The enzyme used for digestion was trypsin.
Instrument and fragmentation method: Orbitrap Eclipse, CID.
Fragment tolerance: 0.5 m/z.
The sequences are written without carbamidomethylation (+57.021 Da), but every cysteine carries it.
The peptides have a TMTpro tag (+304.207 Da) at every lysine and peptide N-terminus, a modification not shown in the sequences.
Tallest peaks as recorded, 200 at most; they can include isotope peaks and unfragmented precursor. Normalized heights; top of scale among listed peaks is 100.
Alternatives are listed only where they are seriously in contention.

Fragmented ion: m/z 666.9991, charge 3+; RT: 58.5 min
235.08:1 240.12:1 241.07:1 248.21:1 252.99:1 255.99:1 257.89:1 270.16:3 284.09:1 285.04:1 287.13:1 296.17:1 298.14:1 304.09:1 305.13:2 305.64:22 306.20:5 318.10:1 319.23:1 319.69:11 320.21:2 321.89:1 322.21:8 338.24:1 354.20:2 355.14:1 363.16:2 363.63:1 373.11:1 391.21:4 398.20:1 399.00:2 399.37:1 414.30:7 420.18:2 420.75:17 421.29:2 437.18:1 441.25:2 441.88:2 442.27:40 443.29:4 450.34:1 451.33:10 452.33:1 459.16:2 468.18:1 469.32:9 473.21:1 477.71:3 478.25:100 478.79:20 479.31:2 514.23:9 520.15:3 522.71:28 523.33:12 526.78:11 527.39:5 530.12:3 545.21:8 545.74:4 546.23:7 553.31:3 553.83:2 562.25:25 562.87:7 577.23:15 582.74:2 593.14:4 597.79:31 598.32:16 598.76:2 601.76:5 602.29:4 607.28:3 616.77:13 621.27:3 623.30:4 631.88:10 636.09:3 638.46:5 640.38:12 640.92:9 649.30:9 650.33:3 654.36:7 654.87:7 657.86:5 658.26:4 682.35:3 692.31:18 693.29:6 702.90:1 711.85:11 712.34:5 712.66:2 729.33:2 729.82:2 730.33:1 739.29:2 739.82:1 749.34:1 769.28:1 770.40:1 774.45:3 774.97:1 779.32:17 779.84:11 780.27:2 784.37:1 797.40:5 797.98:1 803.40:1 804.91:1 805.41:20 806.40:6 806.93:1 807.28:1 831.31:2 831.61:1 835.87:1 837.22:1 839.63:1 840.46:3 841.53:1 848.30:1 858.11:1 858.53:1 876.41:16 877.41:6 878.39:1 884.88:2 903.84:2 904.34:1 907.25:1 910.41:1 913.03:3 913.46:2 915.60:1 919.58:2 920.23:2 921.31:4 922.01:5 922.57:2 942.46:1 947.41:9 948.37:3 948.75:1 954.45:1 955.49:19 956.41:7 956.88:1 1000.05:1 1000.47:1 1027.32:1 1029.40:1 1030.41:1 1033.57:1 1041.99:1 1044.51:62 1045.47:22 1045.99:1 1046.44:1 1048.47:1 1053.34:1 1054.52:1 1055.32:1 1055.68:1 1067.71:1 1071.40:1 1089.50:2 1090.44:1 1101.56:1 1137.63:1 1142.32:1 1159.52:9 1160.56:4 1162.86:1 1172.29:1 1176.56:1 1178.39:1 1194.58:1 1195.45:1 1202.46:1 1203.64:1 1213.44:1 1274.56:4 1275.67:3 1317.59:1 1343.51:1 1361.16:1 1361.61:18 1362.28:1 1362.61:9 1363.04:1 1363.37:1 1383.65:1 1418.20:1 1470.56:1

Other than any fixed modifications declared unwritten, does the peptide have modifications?
None.

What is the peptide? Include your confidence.
HPVSDDPAAIDWSER
Confidence: 0.99

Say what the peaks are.
270.16: b2++, 319.69: b3++, 391.21: y3, 414.30: a1, 420.75: b5++, 442.27: b1, 443.29: b1 iso1, 478.25: b6++, 514.23: y9-NH3++ or y9-H2O++, 522.71: y9++, 526.78: b7++, 553.31: b8-H2O++, 562.25: b8++, 577.23: y4, 597.79: b9++, 638.46: b3, 654.36: b10++, 692.31: y5, 693.29: y5 iso1, 711.85: b11++, 779.32: y14++, 805.41: y6, 806.40: y6 iso1, 840.46: b5, 841.53: b5 iso1, 876.41: y7, 877.41: y7 iso1, 913.03: b14++, 947.41: y8, 948.37: y8 iso1, 955.49: b6, 956.41: b6 iso1, 1044.51: y9, 1045.47: y9 iso1, 1159.52: y10, 1160.56: y10 iso1, 1274.56: y11, 1275.67: y11 iso1, 1361.61: y12